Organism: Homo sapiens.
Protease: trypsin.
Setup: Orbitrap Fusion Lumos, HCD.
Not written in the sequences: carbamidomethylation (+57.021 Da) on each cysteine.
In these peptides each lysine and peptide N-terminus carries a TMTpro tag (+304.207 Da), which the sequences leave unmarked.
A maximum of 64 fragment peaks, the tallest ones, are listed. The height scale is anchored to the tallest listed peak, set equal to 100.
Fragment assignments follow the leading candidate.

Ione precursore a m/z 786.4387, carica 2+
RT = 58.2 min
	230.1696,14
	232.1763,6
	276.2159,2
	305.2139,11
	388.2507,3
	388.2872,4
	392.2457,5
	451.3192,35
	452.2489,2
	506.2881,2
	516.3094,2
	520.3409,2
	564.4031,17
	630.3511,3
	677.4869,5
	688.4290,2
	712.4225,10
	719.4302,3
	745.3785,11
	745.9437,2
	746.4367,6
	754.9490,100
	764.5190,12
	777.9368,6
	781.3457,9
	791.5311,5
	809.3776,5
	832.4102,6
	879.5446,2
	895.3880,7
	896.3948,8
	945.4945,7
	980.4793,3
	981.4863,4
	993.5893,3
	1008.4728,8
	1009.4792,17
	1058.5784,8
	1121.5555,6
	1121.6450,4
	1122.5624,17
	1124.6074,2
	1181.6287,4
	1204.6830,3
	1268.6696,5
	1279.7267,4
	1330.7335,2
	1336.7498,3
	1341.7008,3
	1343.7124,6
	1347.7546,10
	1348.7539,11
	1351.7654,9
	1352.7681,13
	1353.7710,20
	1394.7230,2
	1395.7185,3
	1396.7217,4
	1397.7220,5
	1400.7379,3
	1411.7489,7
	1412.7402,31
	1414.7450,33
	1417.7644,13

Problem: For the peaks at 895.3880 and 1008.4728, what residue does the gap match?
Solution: The separation is 113.0848, consistent with leucine or isoleucine (L/I) at residue mass 113.0841.

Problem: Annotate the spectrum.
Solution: y1 at 451.3192; y2 at 564.4031; y3 at 677.4869; y4 at 791.5311; b1 at 392.2457; b3 at 506.2881; b5 at 781.3457; b6 at 895.3880; b7 at 1008.4728; b8 at 1121.5555; a7 at 980.4793; whole tag at 305.2139

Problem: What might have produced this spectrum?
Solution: SGGCDNLIK - high, 99%

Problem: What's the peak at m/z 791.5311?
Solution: The signal at m/z 791.5311 corresponds to y4, namely the last 4 residues (NLIK), charge 1+.

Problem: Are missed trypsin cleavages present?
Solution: No missed sites.

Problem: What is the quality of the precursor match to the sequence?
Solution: The m/z calculates to 786.4390, so the error is -0.4 ppm.